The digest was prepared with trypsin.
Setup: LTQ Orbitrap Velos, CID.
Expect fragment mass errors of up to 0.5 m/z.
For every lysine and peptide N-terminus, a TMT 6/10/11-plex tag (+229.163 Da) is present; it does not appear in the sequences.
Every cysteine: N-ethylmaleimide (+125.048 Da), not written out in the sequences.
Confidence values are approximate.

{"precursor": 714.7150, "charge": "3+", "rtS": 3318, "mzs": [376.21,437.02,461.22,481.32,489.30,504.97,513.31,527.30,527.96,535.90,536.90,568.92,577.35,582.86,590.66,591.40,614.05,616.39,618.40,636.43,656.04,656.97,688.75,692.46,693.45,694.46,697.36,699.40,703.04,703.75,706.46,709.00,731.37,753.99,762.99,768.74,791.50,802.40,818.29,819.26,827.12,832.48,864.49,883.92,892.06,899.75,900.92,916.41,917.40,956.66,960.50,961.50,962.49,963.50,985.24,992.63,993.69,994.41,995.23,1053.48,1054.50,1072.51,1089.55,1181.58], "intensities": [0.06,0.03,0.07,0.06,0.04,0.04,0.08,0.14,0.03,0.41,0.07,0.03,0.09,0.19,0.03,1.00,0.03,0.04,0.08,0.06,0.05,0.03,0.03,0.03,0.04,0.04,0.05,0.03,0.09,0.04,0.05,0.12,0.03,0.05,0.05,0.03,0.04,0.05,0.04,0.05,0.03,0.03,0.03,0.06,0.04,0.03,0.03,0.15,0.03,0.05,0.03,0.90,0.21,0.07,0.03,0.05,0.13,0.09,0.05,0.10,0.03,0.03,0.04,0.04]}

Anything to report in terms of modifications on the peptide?
No, nothing to report.

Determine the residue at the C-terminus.
That is lysine (K).

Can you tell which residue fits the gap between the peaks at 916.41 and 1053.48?
They sit 137.07 apart, and that matches histidine (H) (residue mass 137.06).

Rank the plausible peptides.
EGSIWNHQPCFLK (prob. 0.99)

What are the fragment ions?
ion	m/z
y1	376.21
y2	489.30
b7^2	527.30
b8^2	591.40
b4	616.39
y3-H2O	618.40
y3	636.43
precursor-H2O^3	709.00
b5	802.40
y4	864.49
b6	916.41
b6 iso1	917.40
y5	961.50
y5 iso1	962.49
b7	1053.48
b7 iso1	1054.50
y6	1089.55
b8	1181.58